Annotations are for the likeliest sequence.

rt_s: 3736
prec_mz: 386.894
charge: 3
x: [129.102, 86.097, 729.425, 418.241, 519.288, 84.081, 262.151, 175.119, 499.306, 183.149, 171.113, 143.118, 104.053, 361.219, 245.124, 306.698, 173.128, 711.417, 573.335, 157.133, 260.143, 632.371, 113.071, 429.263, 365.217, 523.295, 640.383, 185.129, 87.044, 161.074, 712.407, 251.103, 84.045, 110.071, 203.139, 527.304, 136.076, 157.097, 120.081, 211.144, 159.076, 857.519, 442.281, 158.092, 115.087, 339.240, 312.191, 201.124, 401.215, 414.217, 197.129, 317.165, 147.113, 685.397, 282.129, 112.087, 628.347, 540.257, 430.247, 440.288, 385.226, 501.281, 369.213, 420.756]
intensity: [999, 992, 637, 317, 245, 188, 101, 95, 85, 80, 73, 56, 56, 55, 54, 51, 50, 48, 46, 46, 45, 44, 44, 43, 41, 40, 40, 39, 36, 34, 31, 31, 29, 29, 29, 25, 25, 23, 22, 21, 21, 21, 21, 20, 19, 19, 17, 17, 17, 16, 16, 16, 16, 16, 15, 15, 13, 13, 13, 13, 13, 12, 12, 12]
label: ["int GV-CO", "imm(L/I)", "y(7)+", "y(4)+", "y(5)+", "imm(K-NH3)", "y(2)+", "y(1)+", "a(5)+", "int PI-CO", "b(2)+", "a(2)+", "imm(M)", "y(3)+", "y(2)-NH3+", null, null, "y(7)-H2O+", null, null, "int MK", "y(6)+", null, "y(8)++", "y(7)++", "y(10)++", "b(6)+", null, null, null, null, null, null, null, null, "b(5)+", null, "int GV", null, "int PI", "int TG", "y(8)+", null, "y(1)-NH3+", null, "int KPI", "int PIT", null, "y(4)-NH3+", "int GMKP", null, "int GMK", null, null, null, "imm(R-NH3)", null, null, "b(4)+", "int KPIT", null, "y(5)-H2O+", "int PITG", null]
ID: LGMKPITGVSR (prob. 0.99)
Intensity explained: 87%; Bond coverage: 10 of 10; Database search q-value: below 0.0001; Measured neutral mass: 1157.660 Da; Residues the ladder does not order: none

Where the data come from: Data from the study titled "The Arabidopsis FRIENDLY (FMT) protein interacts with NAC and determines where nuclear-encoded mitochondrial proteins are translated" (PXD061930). Taxonomy: Arabidopsis thaliana. Sample details: material: seedlings; time: 8 days growth, 6 h biotin labelling; medium: liquid medium; extract: streptavidin-purified biotinylated proteins, on-bead trypsin digest. Peptides were produced with trypsin as the protease. Mass spectrometer used: Q Exactive Plus.